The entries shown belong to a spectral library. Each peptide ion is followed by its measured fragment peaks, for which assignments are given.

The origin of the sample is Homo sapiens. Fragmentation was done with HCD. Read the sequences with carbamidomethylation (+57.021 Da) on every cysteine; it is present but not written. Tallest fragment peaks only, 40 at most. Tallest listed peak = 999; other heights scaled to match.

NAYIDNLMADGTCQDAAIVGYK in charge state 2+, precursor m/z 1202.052
186.09=142 [b2]
227.10=130
235.11=113 [int(AY)]
310.18=117 [y2]
343.16=160 [int(IDN)]
349.15=999 [b3]
367.20=701 [y3]
466.27=510 [y4]
579.35=295 [y5]
650.39=259 [y6]
674.27=282 [b6-NH3]
691.30=122 [b6]
721.42=148 [y7]
773.38=110
787.36=403 [b7-NH3]
804.39=436 [b7]
805.38=155
880.41=110
1052.52=279
1053.50=136
1106.58=116
1124.55=111 [y10]
1214.60=131
1282.60=555 [y12]
1313.62=324
1337.67=298
1342.65=135
1343.64=299
1353.64=108
1359.70=440
1388.70=134
1389.66=143
1397.65=545 [y13]
1398.64=592
1468.68=691 [y14]
1483.72=120
1599.72=813 [y15]
1601.75=239
1926.92=226
1941.88=275 [y18]
Estimated confidence: confident, 99%

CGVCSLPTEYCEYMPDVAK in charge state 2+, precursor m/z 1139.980
218.06=126 [b2]
289.13=114 [a3]
312.16=53 [int(PDV)]
317.13=363 [b3]
317.22=63 [y3]
343.14=90
385.19=59
386.15=64
400.16=83
454.21=54
477.16=105 [b4]
482.21=71
499.23=167
529.30=425 [y5]
564.19=63 [b5]
568.26=57
631.27=76
649.28=114 [a6]
659.26=102 [b6-H2O]
660.35=118 [y6]
677.27=97 [b6]
823.40=85 [y7]
876.39=103
943.35=62
1074.38=91
1075.40=53
1112.47=74 [y9]
1275.54=71 [y10]
1276.53=83
1360.70=75
1385.56=53
1524.83=67
1584.66=62 [y13-H2O]
1599.77=69
1600.75=82
1602.68=999 [y13]
1715.75=82 [y14]
1802.80=76 [y15]
1803.78=57
1804.80=53
Estimated confidence: confident, 99%

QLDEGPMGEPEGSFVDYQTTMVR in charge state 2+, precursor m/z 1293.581
302.10=42 [int(DEG)]
339.17=57 [b3-H2O]
340.15=48 [b3-NH3]
415.16=132 [int(EGPM)]
454.18=53
472.19=74
506.28=66 [y4]
508.21=56 [int(DYQT)]
515.29=46
525.23=42 [b5-H2O]
526.22=45 [b5-NH3]
605.26=59
607.32=114 [y5]
623.27=121 [b6-NH3]
716.26=48
735.39=103 [y6]
754.31=58 [b7-NH3]
771.33=41 [b7]
811.33=45 [b8-NH3]
815.38=63 [y14(2+)]
898.44=243 [y7]
939.38=85 [b9-H2O]
957.40=123 [b9]
1013.47=174 [y8]
1022.47=131 [y18(2+)]
1022.95=111
1051.48=65
1112.54=76 [y9]
1259.61=90 [y10]
1284.58=122 [prec-H2O(2+)]
1346.63=51 [y11]
1403.67=204 [y12]
1549.74=78
1611.74=48 [y14-H2O]
1629.76=999 [y14]
1758.81=66 [y15]
1815.82=167 [y16]
2043.90=46 [y18]
2044.88=64
2100.94=42 [y19]
Estimated confidence: confident, 99%

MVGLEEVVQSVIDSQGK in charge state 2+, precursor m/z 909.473
143.12=114 [int(GL-CO)]
158.10=107
171.11=104 [int(GL)]
203.12=485 [a2]
204.13=129 [y2]
231.12=300 [b2]
259.09=89 [int(EE)]
270.18=96 [int(VGL)]
288.14=527 [b3]
299.10=150
300.16=124 [int(GLE)]
373.23=233 [a4]
401.22=176 [b4]
419.22=402 [y4]
429.20=155 [int(GLEE)]
456.25=142 [int(EVVQ)]
500.27=87
528.27=184
530.27=122 [b5]
534.25=492 [y5]
571.26=85
627.34=118
631.31=113 [a6]
647.34=460 [y6]
651.32=97
659.31=282 [b6]
746.41=171 [y7]
758.38=281 [b7]
833.44=688 [y8]
846.39=166
911.50=312
943.48=88 [y9-H2O]
944.47=270 [y9-NH3]
961.49=529 [y9]
1025.56=91
1060.56=999 [y10]
1159.63=433 [y11]
1288.68=408 [y12]
1417.72=369 [y13]
1587.83=187 [y15]
Estimated confidence: confident, 99%